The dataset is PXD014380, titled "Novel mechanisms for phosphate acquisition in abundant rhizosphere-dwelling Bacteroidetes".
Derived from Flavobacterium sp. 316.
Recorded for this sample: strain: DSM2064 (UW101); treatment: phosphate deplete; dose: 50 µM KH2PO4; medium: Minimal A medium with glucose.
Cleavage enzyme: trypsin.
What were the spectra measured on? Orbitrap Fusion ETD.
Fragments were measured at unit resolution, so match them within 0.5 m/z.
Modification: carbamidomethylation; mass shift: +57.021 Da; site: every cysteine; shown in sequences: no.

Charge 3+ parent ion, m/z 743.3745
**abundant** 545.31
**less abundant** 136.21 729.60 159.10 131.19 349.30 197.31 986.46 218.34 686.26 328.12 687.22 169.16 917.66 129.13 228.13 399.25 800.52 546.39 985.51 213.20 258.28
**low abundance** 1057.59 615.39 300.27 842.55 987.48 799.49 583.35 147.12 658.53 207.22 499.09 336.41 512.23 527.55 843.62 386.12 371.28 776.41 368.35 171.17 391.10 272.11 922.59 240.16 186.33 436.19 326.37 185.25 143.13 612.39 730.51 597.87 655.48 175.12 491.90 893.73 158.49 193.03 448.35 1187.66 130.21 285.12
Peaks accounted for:
  147.12 y1
  218.34 y2
  349.30 y3
  448.35 y4
  545.31 y5
  658.53 y6
  729.60 y7
  615.39 y16^3+
  986.46 y17^2+
  159.10 b2
  258.28 b3
  386.12 b4
  776.41 b7
  612.39 b11^2+
  129.13 y1-H2O
  240.16 b3-H2O
  368.35 b4-H2O
  131.19 a2
  842.55 y8 or b15^2+
  136.21 imm(Y)
  546.39 y5 isotope
  730.51 y7 isotope
Top hit: SAVQDFKNEM(ox)GYIAIPVMAK
Certainty: 99%
Formula: C99H158N24O30S2 | Error: -0.0 ppm | Backbone bonds with an ion: 12 of 19 | Observed mass: 2227.102 Da